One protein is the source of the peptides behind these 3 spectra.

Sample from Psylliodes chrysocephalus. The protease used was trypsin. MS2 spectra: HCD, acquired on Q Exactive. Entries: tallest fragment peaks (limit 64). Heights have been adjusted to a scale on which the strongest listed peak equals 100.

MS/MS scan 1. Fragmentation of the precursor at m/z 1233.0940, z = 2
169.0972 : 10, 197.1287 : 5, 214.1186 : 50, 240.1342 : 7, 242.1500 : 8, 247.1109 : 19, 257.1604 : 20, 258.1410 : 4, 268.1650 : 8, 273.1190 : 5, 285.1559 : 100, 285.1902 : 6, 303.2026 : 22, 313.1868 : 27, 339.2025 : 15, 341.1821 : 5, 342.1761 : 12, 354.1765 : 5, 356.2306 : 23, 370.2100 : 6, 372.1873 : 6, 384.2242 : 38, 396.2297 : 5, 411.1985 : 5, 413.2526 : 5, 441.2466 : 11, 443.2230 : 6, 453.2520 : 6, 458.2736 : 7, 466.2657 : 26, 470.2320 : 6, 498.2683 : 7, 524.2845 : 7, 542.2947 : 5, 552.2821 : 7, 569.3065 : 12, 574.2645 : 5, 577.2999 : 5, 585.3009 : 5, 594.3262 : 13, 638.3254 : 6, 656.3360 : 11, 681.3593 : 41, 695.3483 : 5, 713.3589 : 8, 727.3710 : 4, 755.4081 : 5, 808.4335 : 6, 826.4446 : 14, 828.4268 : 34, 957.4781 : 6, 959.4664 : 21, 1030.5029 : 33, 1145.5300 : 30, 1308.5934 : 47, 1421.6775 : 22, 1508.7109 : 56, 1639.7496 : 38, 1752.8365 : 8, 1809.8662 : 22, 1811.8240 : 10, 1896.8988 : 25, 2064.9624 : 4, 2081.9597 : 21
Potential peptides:
- AAAAVGQSGLMSLYDAMFSQYGVK, secure, 99%
What each peak is:
* 285.1559 = b4
* 1508.7109 = y13
* 214.1186 = b3
* 1308.5934 = y11
* 681.3593 = y6
* 384.2242 = b5
* 1639.7496 = y14
* 828.4268 = y7
* 1030.5029 = y9
* 1145.5300 = y10
* 313.1868 = internal AAAV
* 466.2657 = y4
* 1896.8988 = y17
* 356.2306 = a5
* 303.2026 = y3
* 1421.6775 = y12
* 1809.8662 = y16
* 959.4664 = y8
* 2081.9597 = y19
* 257.1604 = a4
* 826.4446 = b10
* 594.3262 = y5
* 569.3065 = b7
* 441.2466 = b6
* 656.3360 = b8
* 1752.8365 = y15
* 242.1500 = internal AAV
* 713.3589 = b9
* 552.2821 = b7-NH3
* 638.3254 = b8-H2O
* 285.1902 = y3-H2O
* 808.4335 = b10-H2O
* 957.4781 = b11
* 372.1873 = internal VGQS
* 577.2999 = y5-NH3
* 695.3483 = b9-H2O
* 413.2526 = a6
* 273.1190 = internal GQS

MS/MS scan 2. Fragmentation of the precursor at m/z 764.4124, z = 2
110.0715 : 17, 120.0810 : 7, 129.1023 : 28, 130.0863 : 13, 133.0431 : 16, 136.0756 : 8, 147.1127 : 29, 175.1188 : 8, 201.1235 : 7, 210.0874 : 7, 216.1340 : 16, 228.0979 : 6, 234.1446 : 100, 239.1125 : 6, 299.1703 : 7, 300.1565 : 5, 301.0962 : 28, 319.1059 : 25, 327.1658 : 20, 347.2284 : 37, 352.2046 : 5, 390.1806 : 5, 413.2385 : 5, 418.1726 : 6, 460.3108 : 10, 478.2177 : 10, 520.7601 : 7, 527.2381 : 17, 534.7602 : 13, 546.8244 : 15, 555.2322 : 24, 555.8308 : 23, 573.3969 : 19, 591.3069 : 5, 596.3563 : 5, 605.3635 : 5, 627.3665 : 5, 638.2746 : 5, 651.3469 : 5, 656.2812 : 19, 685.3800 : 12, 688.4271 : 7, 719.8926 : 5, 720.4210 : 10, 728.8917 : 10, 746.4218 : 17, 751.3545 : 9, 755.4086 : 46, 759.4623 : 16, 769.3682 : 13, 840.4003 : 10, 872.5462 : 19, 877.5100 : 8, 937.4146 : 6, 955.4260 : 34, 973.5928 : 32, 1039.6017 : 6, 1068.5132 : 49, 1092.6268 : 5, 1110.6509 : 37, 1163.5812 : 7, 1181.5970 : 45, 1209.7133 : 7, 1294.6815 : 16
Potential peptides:
- ASC[+57.0215]VHTLADLLISK, secure, 99%
What each peak is:
* 234.1446 = y2
* 1068.5132 = b10
* 755.4086 = parent-H2O++
* 1181.5970 = b11
* 1110.6509 = y10
* 347.2284 = y3
* 955.4260 = b9
* 973.5928 = y9
* 147.1127 = y1
* 301.0962 = b3-H2O
* 129.1023 = y1-H2O
* 319.1059 = b3
* 555.2322 = b5
* 555.8308 = y10++
* 656.2812 = b6
* 872.5462 = y8
* 573.3969 = y5
* 527.2381 = a5
* 110.0715 = imm. H
* 216.1340 = y2-H2O
* 1294.6815 = b12
* 133.0431 = imm. C(cam)
* 759.4623 = y7
* 546.8244 = y10-H2O++
* 130.0863 = y1-NH3
* 534.7602 = b10++
* 769.3682 = b7
* 685.3800 = y12++
* 460.3108 = y4
* 478.2177 = b9++
* 840.4003 = b8
* 728.8917 = y13++
* 751.3545 = b7-H2O
* 1209.7133 = y11
* 688.4271 = y6
* 1163.5812 = b11-H2O
* 201.1235 = internal IS
* 418.1726 = b4
* 937.4146 = b9-H2O
* 239.1125 = internal HT
* 413.2385 = internal LADL
* 596.3563 = y11-H2O++
* 1092.6268 = y10-H2O
* 638.2746 = b6-H2O
* 605.3635 = y11++
* 300.1565 = internal LAD
* 719.8926 = y13-H2O++
* 390.1806 = a4
* 591.3069 = b11++

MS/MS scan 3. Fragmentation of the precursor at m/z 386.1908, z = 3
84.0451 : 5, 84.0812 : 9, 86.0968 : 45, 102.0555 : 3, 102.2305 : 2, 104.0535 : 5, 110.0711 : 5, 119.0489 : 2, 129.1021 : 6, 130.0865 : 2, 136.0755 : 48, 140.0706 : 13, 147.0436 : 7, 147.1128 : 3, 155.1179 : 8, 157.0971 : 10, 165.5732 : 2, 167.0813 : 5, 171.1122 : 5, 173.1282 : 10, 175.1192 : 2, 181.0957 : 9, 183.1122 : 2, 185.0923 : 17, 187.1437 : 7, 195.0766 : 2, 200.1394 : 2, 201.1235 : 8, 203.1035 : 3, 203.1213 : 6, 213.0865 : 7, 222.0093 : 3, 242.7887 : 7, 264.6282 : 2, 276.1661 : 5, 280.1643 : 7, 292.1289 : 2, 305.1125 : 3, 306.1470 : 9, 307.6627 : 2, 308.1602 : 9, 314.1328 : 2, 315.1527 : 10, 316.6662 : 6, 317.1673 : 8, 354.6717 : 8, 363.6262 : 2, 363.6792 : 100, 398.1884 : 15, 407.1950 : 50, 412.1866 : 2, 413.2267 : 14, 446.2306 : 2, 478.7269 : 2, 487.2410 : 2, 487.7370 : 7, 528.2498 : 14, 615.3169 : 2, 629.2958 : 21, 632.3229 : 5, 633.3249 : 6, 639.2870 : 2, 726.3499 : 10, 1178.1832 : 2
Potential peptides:
- ETLSPTDHTR, secure, 99%
What each peak is:
* 363.6792 = y6++
* 407.1950 = y7++
* 86.0968 = imm. L/I
* 629.2958 = y5
* 185.0923 = internal SP
* 398.1884 = y7-H2O++
* 528.2498 = y4
* 413.2267 = y3
* 315.1527 = y5++
* 157.0971 = internal SP-CO
* 726.3499 = y6
* 173.1282 = internal LS-CO
* 306.1470 = y5-H2O++
* 354.6717 = y6-H2O++
* 201.1235 = internal LS
* 213.0865 = b2-H2O
* 276.1661 = y2
* 84.0451 = imm. E-H2O
* 167.0813 = internal SP-H2O
* 110.0711 = imm. H
* 203.1035 = a2
* 102.0555 = a1
* 175.1192 = y1
* 183.1122 = internal LS-H2O
* 314.1328 = internal PTD
* 264.6282 = y4++

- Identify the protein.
  Uncharacterized protein (PSYICH_LOCUS665, A0A9P0CKB1).

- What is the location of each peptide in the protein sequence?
  ETLSPTDHTR (132-141), AAAAVGQSGLMSLYDAMFSQYGVK (152-175), ASCVHTLADLLISK (378-391).

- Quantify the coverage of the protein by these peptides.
  Coverage = 48/661 residues = 7%.